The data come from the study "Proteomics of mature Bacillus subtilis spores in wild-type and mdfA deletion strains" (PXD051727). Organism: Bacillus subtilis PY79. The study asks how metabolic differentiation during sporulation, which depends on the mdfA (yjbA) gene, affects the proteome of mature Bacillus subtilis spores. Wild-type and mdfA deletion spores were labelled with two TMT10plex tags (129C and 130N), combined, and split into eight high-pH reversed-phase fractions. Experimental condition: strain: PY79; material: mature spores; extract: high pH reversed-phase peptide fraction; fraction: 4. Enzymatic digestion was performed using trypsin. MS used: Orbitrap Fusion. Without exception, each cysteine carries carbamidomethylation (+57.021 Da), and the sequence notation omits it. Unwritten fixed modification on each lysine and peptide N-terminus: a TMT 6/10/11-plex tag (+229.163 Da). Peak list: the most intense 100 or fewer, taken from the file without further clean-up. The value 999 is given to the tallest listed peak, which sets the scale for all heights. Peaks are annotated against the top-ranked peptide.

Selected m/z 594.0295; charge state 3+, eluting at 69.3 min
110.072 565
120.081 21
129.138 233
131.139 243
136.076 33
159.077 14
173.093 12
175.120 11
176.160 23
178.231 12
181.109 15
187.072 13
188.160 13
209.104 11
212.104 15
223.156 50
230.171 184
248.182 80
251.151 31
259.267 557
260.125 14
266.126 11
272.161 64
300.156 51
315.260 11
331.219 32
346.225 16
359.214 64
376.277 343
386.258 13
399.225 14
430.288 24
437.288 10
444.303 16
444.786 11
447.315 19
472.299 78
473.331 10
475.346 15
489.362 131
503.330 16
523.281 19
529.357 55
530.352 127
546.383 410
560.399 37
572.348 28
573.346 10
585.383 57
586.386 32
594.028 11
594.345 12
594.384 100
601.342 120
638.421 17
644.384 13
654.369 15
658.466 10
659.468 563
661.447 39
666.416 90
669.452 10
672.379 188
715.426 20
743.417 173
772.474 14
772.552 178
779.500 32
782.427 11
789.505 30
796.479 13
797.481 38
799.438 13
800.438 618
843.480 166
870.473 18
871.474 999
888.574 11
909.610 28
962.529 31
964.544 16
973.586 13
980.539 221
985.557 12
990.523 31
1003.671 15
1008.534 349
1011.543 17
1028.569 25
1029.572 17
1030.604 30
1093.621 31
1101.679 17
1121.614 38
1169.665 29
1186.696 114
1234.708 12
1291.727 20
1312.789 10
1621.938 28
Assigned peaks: 871.474 [b7] | 800.438 [b6] | 110.072 [H immonium] | 659.468 [y4] | 546.383 [y3] | 1008.534 [b8] | 376.277 [y1] | 131.139 [reporter ion] | 129.138 [reporter ion] | 980.539 [a8] | 672.379 [b4] | 230.171 [whole tag] | 772.552 [y5] | 743.417 [b5] | 843.480 [a7] | 489.362 [y2] | 601.342 [b3] | 472.299 [b2] | 359.214 [b1] | 529.357 [y3-NH3] | 223.156 [internal HI-CO] | 1121.614 [b9] | 331.219 [a1] | 990.523 [b8-H2O] | 1093.621 [a9] | 251.151 [internal HI] | 909.610 [y6] | 715.426 [a5] | 1291.727 [b11] | 444.303 [a2] | 181.109 [internal AH-CO] | 654.369 [b4-H2O] | 644.384 [a4] | 1234.708 [b10] | 266.126 [internal GAH] | 209.104 [internal AH] | 594.028 [prec+++] | 782.427 [b6-H2O]
Best match: ELEAAGAHILGIK (prob. 0.99)
Chemical formula: C75[13C]8H140N18[15N]2O22
Matched intensity: 74%
Backbone bonds with an ion: 12 of 12
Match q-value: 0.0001
Organism: Bacillus subtilis
Precursor neutral mass: 1779.067 Da
Order taken from the database: none